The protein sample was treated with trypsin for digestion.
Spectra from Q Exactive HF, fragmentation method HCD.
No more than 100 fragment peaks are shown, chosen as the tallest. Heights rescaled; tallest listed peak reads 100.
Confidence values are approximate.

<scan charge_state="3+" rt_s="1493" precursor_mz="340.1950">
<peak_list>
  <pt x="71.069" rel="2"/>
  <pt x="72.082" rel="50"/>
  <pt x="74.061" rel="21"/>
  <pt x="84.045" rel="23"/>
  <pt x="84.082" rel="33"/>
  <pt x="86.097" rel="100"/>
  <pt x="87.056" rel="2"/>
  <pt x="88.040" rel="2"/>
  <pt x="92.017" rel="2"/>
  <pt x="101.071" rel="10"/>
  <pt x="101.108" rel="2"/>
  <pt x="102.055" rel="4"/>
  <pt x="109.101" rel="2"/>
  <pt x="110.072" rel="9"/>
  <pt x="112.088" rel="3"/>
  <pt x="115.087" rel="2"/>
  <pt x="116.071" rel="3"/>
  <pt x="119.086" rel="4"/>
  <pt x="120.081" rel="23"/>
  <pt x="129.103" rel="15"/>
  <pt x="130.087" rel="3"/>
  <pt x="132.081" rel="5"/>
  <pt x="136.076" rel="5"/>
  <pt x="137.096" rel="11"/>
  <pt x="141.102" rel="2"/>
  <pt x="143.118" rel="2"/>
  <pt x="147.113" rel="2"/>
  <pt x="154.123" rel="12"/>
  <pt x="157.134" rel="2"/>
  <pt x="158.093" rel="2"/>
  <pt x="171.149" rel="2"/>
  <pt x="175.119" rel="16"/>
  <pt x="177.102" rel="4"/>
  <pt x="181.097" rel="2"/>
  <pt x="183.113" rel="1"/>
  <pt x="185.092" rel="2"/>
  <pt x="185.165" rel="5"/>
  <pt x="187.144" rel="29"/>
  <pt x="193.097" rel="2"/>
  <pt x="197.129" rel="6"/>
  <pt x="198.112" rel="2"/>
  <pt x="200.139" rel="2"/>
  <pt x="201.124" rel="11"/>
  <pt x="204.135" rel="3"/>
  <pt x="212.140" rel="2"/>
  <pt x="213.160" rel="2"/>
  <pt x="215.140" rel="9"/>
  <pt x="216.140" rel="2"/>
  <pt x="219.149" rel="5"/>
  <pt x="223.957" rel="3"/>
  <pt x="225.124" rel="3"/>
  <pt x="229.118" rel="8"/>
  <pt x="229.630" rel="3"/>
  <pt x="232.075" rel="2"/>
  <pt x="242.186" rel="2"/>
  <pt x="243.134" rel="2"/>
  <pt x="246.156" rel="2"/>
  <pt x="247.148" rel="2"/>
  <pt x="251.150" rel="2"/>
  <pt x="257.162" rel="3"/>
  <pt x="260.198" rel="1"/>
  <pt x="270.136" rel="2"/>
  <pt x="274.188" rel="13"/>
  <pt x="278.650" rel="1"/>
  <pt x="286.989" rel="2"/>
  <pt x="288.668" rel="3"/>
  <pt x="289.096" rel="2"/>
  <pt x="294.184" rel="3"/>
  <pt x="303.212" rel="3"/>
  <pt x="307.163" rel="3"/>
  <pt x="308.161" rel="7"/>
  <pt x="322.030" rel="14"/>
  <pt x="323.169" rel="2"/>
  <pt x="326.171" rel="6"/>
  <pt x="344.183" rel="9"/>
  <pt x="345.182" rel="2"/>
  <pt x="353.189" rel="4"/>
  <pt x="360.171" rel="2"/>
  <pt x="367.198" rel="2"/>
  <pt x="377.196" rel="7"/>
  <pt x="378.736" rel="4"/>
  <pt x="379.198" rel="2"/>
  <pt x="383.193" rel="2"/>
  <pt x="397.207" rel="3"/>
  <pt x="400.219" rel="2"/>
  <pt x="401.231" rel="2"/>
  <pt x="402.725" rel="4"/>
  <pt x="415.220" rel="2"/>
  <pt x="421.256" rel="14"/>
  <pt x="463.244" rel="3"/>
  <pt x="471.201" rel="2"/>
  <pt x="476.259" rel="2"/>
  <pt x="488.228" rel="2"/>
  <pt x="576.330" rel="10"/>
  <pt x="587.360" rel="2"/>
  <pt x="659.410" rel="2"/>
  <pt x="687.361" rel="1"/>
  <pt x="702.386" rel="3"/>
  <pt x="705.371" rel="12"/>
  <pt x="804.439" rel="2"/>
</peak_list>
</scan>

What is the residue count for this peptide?
Number of residues: 8.

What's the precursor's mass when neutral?
The m/z less the proton mass (1.00728), all multiplied by 3, is 1017.563 Da.

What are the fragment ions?
175.12 (y1 +R), 303.21 (y2 +K), 463.24 (y3 +C[Carbamidomethyl]), 576.33 (y4 +L), 288.67 (y4^2), 705.37 (y5 +E), 353.19 (y5^2), 804.44 (y6 +V), 402.73 (y6^2), 215.14 (b2 +TI), 158.09 (y1-NH3), 687.36 (y5-H2O), 344.18 (y5-H2O^2), 197.13 (b2-H2O), 74.06 (a1), 187.14 (a2), 185.17 (int(IV-CO)), 201.12 (int(VE-CO)), 213.16 (int(IV)), 225.12 (int(EL-H2O)), 229.12 (int(VE)), 243.13 (int(EL)), 72.08 (imm. V), 84.05 (imm. E-H2O), 84.08 (imm. K-NH3), 86.10 (imm. L/I), 101.11 (imm. K), 102.06 (imm. E), 112.09 (imm. R-NH3)

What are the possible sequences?
TIVELC[Carbamidomethyl]KR
Assignment confidence: confident, 99%

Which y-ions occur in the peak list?
y1, y2, y3, y4, y5 and y6.

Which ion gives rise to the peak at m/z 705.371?
m/z 705.371 is due to y5, that is, the last 5 residues (ELCKR), charge 1+.

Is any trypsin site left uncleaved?
The number of missed sites is 1: after K7.

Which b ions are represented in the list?
b2.